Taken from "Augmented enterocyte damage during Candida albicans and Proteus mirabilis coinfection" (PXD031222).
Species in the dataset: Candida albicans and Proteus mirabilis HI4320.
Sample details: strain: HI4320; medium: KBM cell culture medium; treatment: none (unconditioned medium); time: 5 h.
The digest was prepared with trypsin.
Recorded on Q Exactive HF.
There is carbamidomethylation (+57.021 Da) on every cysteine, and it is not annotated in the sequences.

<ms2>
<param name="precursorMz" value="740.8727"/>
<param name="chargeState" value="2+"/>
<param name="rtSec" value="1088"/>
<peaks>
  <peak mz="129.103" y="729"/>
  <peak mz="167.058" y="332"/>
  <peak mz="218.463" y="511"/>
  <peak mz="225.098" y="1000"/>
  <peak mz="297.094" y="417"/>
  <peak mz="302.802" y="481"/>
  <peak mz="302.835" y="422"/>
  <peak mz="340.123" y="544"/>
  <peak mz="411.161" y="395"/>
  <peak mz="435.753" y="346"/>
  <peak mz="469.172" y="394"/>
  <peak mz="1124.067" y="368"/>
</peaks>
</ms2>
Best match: SHDALTATHVSVDK
Chance of being right: 60%
Observed mass: 1479.731 Da
Peak labels:
b2: 225.098
y1-H2O: 129.103
b3: 340.123
b4: 411.161